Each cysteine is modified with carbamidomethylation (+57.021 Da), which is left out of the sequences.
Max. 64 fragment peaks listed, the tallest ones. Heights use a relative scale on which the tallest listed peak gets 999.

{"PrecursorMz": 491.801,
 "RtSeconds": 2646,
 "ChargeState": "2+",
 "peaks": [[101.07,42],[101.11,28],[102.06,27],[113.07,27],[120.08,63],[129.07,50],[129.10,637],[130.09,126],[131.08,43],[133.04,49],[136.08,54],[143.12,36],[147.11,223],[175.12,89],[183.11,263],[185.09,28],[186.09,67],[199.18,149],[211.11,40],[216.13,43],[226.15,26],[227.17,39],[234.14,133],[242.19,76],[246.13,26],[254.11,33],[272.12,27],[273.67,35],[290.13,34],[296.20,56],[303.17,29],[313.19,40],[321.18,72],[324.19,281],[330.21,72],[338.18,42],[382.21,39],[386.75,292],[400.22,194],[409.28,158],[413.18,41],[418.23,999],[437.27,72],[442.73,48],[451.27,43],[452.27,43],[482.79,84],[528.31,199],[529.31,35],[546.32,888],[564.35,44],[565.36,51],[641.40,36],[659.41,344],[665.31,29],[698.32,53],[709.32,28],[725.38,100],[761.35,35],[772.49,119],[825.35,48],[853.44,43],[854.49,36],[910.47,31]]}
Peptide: [Gln->pyro-Glu]-QVLIKPSSK - 99%
PTMs: cyclisation to pyroglutamate on the N-terminus | Theoretical neutral mass: 981.5859 Da | Cleavages seen: 7 of 8 | Protein: 40S ribosomal protein S15a (AXG93_209s1160, A0A176W5G8) | Organism: Marchantia polymorpha | Neutral mass: 981.587 Da
Annotated peaks:
147.11 y1
234.14 y2
321.18 y3
418.23 y4
546.32 y5
273.67 y5++
659.41 y6
330.21 y6++
772.49 y7
386.75 y7++
211.11 b2
324.19 b3
437.27 b4
129.10 y1-H2O
130.09 y1-NH3
216.13 y2-H2O
303.17 y3-H2O
400.22 y4-H2O
528.31 y5-H2O
641.40 y6-H2O
183.11 a2
296.20 a3
409.28 a4
482.79 precursor-H2O++
185.09 internal PS
199.18 internal LI-CO
226.15 internal KP
227.17 internal LI
242.19 internal IK
254.11 internal PSS-H2O
272.12 internal PSS
313.19 internal KPS
101.07 imm(Q)
101.11 imm(K)

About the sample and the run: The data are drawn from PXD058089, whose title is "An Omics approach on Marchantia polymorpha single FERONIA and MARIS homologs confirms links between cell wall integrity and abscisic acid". Source organism: Marchantia polymorpha. Recorded for this sample: run type: fraction series; material: thallus with rhizoids; pooled conditions: Tak-1, Tak-2, Mpfer-1, Mpmri-1; extract: strong cation exchange fractionation; fraction: SCX fraction 8. Proteins were cut into peptides with trypsin. Spectra were acquired by HCD fragmentation; the instrument was Q Exactive Plus.